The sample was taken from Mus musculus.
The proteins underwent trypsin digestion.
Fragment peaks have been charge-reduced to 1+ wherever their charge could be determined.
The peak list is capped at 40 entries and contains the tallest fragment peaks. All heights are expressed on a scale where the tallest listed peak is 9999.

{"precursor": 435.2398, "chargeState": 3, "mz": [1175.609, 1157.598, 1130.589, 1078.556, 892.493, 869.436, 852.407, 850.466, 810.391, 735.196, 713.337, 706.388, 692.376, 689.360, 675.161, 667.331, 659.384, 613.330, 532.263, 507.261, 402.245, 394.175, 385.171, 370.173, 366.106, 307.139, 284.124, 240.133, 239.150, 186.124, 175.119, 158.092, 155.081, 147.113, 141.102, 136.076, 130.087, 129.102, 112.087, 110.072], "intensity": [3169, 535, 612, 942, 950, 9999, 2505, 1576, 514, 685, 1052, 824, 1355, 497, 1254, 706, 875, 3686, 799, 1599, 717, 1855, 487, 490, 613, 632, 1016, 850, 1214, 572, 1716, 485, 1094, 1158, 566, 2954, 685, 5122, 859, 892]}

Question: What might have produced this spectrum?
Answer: KPGETVK(+57.02)ISC(+57.02)K
Confidence in the match: 90%

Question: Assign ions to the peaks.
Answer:
mz,ion
129.102,y1-H2O
130.087,y1-NH3
147.113,y1
284.124,internal PGE
385.171,internal PGET
394.175,y3
507.261,y4
692.376,y5
892.493,y7
1078.556,y9
1157.598,b10
1175.609,y10

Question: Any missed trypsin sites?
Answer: Missed cleavages: none.